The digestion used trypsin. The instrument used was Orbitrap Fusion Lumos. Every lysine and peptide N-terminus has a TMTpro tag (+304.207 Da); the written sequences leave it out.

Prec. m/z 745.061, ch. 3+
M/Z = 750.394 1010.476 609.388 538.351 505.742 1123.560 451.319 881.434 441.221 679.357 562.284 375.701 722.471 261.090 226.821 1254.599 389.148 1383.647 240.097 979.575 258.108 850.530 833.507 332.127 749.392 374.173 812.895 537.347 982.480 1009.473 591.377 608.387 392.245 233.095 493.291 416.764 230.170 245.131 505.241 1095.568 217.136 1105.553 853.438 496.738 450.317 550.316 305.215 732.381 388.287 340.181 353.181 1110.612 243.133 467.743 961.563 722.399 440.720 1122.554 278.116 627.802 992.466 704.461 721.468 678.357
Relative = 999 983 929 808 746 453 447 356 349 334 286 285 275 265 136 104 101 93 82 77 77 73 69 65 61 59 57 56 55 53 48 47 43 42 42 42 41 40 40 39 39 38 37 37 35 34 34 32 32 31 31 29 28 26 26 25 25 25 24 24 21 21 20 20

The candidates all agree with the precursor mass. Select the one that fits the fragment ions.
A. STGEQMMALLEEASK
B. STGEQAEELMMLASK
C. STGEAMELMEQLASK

Choose C, STGEAMELMEQLASK. In terms of matched b and y ions, the counts are 7 for A, 9 for B and 17 for C.

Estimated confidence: 0.99
What each peak is: b5 (750.394), b7 (1010.476), y3 (609.388), y2 (538.351), b8 (1123.560), y1 (451.319), b6 (881.434), b4 (679.357), y4 (722.471), int ME (261.090), b9 (1254.599), int MEQ (389.148), b10 (1383.647), int EQ-H2O (240.097), y6 (979.575), int EQ (258.108), y5 (850.530), y5-NH3 (833.507), int EAM (332.127), int MEL (374.173), a7 (982.480), y3-H2O (591.377), b1 (392.245), int ME-CO (233.095), b2 (493.291), y5-H2O^2 (416.764), int LM (245.131), a8 (1095.568), int LM-CO (217.136), b8-H2O (1105.553), a6 (853.438), b3 (550.316), intact tag (305.215), b5-H2O (732.381), y7 (1110.612), int EL (243.133), y6-H2O (961.563), a5 (722.399), b7-H2O (992.466), y4-H2O (704.461)